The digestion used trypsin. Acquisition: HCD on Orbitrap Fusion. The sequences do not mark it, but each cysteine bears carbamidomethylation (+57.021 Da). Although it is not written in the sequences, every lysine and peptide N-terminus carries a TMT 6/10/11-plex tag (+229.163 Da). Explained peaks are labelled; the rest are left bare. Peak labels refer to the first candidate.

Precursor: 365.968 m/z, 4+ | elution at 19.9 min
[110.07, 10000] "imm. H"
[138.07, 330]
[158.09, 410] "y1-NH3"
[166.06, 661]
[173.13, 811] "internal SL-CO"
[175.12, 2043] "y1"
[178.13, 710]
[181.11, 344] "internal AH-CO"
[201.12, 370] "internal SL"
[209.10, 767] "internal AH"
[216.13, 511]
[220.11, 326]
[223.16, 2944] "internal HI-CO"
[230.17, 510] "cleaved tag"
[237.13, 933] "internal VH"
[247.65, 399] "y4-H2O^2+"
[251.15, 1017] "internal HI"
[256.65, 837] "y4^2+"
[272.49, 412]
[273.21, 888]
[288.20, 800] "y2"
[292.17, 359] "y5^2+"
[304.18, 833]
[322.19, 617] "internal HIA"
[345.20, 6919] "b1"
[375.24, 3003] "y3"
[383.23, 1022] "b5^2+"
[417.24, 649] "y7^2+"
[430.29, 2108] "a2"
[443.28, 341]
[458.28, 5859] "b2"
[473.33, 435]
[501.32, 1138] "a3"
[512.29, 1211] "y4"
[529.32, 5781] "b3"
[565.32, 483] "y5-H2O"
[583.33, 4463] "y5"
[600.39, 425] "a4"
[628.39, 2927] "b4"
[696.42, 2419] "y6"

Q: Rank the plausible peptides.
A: DLAVHIAHSLR, confident, 99%

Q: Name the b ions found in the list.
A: b1, b2, b3, b4 and b5.

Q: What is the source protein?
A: Alanyl-tRNA editing protein Aarsd1 (AARSD1, Q9BTE6), residues 295 to 305.

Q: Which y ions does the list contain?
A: y1, y2, y3, y4, y5, y6 and y7.